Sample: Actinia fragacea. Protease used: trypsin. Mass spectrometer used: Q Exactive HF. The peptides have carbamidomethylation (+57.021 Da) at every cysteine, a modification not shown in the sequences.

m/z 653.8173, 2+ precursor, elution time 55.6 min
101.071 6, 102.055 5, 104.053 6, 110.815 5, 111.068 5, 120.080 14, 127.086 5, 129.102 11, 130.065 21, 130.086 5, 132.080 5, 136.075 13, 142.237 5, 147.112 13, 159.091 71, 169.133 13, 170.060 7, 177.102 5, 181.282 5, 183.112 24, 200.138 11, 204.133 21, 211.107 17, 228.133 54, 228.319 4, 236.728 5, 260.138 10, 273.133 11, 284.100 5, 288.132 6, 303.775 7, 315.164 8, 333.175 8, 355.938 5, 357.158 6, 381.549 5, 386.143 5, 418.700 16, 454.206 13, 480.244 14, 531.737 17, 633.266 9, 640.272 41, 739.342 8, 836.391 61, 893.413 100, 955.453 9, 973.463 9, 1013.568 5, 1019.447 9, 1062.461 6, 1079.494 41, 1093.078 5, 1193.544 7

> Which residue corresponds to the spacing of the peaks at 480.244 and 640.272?
The gap comes to 160.028. The residue that fits is cysteine (C) with carbamidomethylation, residue mass 160.031.

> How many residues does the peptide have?
A total of 11 residues.

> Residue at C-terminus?
Lysine [K].

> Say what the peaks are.
147.112 y1 +K, 204.133 y2 +G, 333.175 y3 +E, 480.244 y4 +F, 640.272 y5 +C, 739.342 y6 +V, 836.391 y7 +P, 418.700 y7^2, 893.413 y8 +G, 1079.494 y9 +W, 1193.544 y10 +N, 228.133 b2 +LN, 129.102 y1-18, 130.086 y1-17, 315.164 y3-18, 1062.461 y9-17, 531.737 y9-17^2, 211.107 b2-17, 454.206 b4-17, 200.138 a2, 357.158 internal PVC, 633.266 internal PVCFE, 102.055 immonium E, 120.080 immonium F, 159.091 immonium W

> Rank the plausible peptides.
* LNWGPVCFEGK (firm, 99%)

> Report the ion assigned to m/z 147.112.
m/z 147.112 corresponds to y1, i.e. the last residue (K), charge 1+.